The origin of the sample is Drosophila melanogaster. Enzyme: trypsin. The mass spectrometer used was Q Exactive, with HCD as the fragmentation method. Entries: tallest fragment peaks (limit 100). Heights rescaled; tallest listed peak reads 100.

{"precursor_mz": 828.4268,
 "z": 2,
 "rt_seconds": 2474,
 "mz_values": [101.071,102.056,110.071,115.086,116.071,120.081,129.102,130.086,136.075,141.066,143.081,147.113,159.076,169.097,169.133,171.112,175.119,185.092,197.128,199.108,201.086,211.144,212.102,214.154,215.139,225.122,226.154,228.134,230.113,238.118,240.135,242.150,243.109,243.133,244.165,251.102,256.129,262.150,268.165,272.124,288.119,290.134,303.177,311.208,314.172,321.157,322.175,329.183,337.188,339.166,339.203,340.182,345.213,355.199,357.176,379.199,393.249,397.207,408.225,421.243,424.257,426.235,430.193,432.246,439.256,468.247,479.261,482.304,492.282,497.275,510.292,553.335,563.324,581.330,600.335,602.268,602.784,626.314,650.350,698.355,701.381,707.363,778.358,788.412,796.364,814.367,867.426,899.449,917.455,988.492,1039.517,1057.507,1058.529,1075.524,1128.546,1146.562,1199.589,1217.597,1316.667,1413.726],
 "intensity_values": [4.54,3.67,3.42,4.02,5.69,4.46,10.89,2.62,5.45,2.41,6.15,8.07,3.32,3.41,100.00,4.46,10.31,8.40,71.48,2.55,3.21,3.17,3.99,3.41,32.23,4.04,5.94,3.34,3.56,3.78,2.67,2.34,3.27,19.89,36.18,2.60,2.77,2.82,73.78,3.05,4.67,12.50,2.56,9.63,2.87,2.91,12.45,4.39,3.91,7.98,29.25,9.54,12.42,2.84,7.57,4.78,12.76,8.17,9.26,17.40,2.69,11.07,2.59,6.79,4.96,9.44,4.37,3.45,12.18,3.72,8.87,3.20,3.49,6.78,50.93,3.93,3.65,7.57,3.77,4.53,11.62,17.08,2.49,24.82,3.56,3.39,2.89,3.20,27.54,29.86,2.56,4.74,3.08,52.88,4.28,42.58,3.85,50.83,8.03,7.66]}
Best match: ELPVAASAESTPASTPK
Confidence: very strong
PTMs: none; Calculated mass: 1654.8414 Da; Precursor mass error: -1.4 ppm; Species: Drosophila melanogaster; Order taken from the database: E1-L2, P12-A13
Explained peaks:
102.06	a1
115.09	internal AA-CO
129.10	y1-H2O
130.09	y1-NH3
141.07	internal AS-H2O
143.08	internal AA
147.11	y1
159.08	internal AS
169.10	internal PA
169.13	internal PV-CO
171.11	internal VA
197.13	internal PV
199.11	internal TP
201.09	internal AE
211.14	internal LP
212.10	internal AAS-H2O
215.14	a2
225.12	b2-H2O
226.15	y2-H2O
230.11	internal AAS
238.12	internal PAS-H2O
242.15	internal VAA
243.13	b2
244.17	y2
256.13	internal PAS
268.17	internal PVA
288.12	internal SAE
322.18	b3-H2O
329.18	internal VAAS
339.20	internal PVAA
340.18	b3
345.21	y3
357.18	internal STPA
421.24	b4-H2O
426.24	internal PVAAS
432.25	y4
439.26	b4
492.28	b5-H2O
510.29	b5
553.34	a6
581.33	b6
600.34	y6
650.35	b7-H2O
698.36	y15-H2O++
701.38	y7
707.36	y15++
788.41	y8
899.45	y9-H2O
917.46	y9
988.49	y10
1057.51	y11-H2O
1075.52	y11
1128.55	y12-H2O
1146.56	y12
1199.59	y13-H2O
1217.60	y13
1316.67	y14
1413.73	y15